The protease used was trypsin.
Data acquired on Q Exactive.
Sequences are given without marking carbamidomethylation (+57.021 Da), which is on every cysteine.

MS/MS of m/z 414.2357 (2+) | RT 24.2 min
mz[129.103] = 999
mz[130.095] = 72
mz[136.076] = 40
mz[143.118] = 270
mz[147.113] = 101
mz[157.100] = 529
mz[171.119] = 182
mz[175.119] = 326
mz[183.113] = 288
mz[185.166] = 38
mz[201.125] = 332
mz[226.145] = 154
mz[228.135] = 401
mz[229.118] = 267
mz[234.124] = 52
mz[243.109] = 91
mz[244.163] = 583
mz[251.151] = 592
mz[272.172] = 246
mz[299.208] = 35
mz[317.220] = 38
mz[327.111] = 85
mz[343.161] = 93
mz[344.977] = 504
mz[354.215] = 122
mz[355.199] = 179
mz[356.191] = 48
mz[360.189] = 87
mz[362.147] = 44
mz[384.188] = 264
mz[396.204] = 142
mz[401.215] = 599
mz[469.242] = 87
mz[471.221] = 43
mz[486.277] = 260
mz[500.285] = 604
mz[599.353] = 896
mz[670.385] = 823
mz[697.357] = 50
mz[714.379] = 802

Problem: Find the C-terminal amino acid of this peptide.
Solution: K, that is, lysine.

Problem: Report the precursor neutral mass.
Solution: The calculation (m/z − 1.00728) × 2 returns 826.457 Da.

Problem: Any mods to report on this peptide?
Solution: No, nothing to report.

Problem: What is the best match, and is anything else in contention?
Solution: LDLNQPK (confidence 99%)

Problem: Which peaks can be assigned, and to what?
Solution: 129.103 is y_1-H2O | 147.113 is y_1 | 201.125 is a_2 | 229.118 is b_2 | 244.163 is y_2 | 343.161 is int(DLN) | 354.215 is y_3-H2O | 355.199 is y_3-NH3 | 356.191 is int(LNQ) | 469.242 is y_4-NH3 | 471.221 is int(DLNQ) | 599.353 is y_5 | 697.357 is y_6-NH3 | 714.379 is y_6

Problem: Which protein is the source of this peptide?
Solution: Carbamoyl phosphate synthase large chain (carB, Q57C24), residues 748 to 754.